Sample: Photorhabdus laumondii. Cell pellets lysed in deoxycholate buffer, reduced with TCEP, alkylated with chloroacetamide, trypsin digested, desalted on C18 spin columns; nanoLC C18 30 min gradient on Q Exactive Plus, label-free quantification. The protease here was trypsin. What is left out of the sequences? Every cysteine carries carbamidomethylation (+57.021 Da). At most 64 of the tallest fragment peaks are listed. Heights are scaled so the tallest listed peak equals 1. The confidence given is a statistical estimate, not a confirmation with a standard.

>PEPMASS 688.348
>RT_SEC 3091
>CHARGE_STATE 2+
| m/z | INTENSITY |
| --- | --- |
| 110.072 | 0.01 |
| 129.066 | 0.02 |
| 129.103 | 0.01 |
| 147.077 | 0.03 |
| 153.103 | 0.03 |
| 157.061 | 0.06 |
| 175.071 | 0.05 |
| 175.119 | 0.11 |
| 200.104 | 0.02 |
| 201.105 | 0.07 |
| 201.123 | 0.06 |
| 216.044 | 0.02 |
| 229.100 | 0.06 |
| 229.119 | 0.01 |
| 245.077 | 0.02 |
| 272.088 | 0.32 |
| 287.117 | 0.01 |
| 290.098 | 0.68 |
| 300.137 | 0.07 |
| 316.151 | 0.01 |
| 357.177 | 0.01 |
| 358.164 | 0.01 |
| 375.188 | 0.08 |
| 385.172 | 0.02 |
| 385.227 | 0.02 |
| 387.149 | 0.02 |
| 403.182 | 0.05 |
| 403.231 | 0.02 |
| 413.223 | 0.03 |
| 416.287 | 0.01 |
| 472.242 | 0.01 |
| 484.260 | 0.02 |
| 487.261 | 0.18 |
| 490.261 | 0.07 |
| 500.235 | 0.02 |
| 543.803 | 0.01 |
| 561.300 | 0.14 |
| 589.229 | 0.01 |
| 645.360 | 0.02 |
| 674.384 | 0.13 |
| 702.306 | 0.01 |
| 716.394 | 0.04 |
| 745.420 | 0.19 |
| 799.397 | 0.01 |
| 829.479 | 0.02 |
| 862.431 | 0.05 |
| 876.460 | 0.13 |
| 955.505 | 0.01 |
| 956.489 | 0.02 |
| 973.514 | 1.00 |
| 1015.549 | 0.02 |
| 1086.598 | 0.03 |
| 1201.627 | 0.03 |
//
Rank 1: SSDLPMALASIDR - almost certain
Calculated mass: 1374.6813 Da | Cleavages seen: 10 of 12 | Protein's organism: Photorhabdus laumondii | Neutral mass: 1374.681 Da | Residues whose order the peaks leave open: I11-D12
Matched peaks:
- a2, 147.08
- b2-H2O, 157.06
- b2, 175.07
- y1, 175.12
- int PM-CO, 201.11
- int SI, 201.12
- int PM, 229.10
- int DL, 229.12
- b3-H2O, 272.09
- b3, 290.10
- int PMA, 300.14
- int SDL, 316.15
- a4, 375.19
- b4-H2O, 385.17
- b4, 403.18
- y3, 403.23
- int LPMA, 413.22
- a5, 472.24
- int PMALA, 484.26
- y9++, 487.26
- y4, 490.26
- b5, 500.24
- y10++, 543.80
- y5, 561.30
- y6, 674.38
- b7, 702.31
- y7, 745.42
- y8, 876.46
- y9-H2O, 955.51
- y9-NH3, 956.49
- y9, 973.51
- y10, 1086.60
- y11, 1201.63